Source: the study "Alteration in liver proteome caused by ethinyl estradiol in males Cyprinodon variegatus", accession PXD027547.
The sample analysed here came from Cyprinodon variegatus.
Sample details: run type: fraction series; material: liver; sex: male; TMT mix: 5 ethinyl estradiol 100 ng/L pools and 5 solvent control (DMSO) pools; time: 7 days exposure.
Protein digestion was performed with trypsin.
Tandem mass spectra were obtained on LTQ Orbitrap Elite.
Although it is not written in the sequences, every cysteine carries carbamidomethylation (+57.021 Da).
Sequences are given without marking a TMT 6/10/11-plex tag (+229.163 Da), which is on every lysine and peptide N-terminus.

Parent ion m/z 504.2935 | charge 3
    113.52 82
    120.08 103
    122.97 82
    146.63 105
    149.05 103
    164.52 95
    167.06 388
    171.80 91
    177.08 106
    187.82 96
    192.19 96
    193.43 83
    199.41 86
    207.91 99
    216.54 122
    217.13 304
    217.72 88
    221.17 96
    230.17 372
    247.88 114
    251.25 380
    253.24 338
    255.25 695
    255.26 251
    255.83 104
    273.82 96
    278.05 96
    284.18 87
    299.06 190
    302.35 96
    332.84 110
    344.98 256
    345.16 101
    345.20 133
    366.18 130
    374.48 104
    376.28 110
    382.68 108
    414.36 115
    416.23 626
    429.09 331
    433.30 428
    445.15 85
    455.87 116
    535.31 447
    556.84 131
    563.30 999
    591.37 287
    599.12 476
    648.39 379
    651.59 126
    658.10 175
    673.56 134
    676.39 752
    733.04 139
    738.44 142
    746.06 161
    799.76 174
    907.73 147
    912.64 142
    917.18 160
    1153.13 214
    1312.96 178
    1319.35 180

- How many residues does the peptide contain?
  Peptide length = 10 residues.

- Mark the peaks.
  y1 +K 376.28, y2 +G 433.30, y4 +SA 591.37, y5 +F 738.44, b1 +D 345.20, b2 +A 416.23, b3 +F 563.30, b4 +L 676.39, a3 535.31, a4 648.39, immonium F 120.08, tag ion 230.17

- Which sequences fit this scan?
  DAFLPFSAGK
ID confidence: near certain

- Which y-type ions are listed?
  y1, y2, y4 and y5.

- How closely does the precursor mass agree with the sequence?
  Taking 504.2938 as the calculated m/z, the error equals -0.7 ppm.